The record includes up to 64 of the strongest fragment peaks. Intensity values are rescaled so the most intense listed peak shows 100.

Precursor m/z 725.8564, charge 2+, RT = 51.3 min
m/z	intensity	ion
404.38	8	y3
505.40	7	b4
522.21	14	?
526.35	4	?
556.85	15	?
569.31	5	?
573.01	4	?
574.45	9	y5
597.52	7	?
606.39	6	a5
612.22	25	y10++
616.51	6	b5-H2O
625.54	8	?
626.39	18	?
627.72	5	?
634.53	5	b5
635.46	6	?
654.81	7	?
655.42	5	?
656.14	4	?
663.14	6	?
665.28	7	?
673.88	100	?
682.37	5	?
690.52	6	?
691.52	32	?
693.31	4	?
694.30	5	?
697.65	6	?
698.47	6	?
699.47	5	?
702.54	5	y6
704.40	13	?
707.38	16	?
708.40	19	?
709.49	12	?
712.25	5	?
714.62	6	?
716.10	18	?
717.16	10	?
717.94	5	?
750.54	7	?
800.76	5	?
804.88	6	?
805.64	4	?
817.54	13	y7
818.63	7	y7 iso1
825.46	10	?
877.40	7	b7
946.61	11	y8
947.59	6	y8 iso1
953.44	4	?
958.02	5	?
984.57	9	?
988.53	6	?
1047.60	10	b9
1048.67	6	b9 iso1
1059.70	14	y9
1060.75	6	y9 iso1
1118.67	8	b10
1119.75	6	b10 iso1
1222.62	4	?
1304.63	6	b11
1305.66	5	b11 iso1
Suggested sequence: DLYLEDQGLAE[+57.0215]K, 0.85; alternatively none of these, 0.15
PTMs: carbamidomethylation on E11 | Elemental formula: C63H99N15O24 | Error: -0.3 ppm | Share of listed intensity explained: 29% | Protein match: Microtubule-associated protein 1A (Map1a, Q9QYR6) | Precursor neutral mass: 1449.698 Da

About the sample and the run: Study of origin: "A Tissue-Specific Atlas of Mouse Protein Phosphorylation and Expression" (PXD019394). The sample originates from Mus musculus. Conditions of this sample: run type: fraction series; material: brain; extract: whole proteome, in-gel tryptic digest; fraction: 1. Digested with trypsin. Instrument: LTQ Orbitrap (fragmentation by CID). Fragment tolerance: 0.5 m/z.